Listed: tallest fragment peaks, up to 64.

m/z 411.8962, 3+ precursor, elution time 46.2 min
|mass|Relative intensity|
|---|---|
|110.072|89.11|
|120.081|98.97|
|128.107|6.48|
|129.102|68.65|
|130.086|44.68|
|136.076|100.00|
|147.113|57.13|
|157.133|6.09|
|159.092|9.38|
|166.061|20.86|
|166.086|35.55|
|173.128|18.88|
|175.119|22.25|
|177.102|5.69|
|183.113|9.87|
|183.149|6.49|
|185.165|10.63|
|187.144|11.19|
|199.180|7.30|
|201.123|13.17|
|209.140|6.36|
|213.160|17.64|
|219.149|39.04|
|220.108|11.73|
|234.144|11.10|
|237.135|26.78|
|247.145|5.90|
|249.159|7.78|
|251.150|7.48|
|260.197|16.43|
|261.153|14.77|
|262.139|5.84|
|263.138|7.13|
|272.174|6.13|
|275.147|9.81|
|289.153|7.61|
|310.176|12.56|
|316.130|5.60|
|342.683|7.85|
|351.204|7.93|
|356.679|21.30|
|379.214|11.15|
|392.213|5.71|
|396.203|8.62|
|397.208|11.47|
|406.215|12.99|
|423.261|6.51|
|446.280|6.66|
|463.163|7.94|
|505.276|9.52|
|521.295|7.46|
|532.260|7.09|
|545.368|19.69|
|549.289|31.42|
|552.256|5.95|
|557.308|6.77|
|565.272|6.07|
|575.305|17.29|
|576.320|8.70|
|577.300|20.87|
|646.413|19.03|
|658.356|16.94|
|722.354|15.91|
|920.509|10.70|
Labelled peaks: 147.113 = y1, 310.176 = y2, 423.261 = y3, 549.289 = b4, 275.147 = b4^2+, 356.679 = b5^2+, 406.215 = b6^2+, 129.102 = y1-H2O, 130.086 = y1-NH3, 532.260 = b4-NH3, 397.208 = b6-H2O^2+, 521.295 = a4, 110.072 = Imm-H, 136.076 = Imm-Y
Sequence: [+27.9949]-RLNHYVLYK
Confidence: 0.40
Not ruled out: other - 0.60
Observed mass: 1232.667 Da

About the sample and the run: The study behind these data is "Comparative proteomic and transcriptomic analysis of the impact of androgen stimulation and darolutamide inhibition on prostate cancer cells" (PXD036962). The sample was sourced from Homo sapiens. Sample details: strain: VCaP; material: prostate cancer cell line. Peptides were generated by digestion with trypsin. Fragmentation was carried out by HCD, with Q Exactive Plus as the instrument.